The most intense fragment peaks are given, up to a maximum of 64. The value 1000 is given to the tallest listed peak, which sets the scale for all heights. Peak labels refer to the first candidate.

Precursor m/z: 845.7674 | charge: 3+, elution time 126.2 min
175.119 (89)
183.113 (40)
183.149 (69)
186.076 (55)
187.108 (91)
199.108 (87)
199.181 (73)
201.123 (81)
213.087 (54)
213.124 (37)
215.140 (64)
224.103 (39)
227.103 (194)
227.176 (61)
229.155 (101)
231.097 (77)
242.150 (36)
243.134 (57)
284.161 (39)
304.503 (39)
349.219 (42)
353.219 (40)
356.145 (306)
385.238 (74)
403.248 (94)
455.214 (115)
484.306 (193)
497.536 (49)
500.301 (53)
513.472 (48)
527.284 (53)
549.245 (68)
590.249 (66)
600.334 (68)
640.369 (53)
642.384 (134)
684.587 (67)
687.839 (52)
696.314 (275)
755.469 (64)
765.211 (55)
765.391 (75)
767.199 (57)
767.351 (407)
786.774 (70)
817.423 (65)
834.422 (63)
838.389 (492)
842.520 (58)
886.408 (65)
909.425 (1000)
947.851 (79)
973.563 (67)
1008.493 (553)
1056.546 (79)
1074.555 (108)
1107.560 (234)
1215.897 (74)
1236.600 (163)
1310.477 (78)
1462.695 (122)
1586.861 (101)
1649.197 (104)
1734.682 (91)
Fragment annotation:
| m/z | ion |
|---|---|
| 175.119 | y1 |
| 183.113 | internal-SL-H2O |
| 199.108 | internal-PE-CO |
| 199.181 | a2 |
| 201.123 | internal-SL |
| 227.103 | internal-PE |
| 227.176 | b2 |
| 242.150 | internal-LGA |
| 356.145 | internal-PEE |
| 455.214 | y8++ |
| 549.245 | y4 |
| 642.384 | b7 |
| 696.314 | y5 |
| 755.469 | b8 |
| 767.351 | y6 |
| 838.389 | y7 |
| 909.425 | y8 |
| 1008.493 | y9 |
| 1056.546 | b11-NH3 |
| 1107.560 | y10 |
| 1236.600 | y11 |
| 1462.695 | y13 |
Top candidate: LLGASSLINGM[Oxidation]PEEVVAAAFNMER, strong
Modified residues: oxidation on M11; Calculated monoisotopic mass: 2534.2509 Da; Precursor error: +11.6 ppm; Share of listed intensity explained: 62%; Bonds covered: 13 of 23; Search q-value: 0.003; Measured neutral mass: 2534.280 Da

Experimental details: Protease: trypsin. The measurements were made on Q Exactive.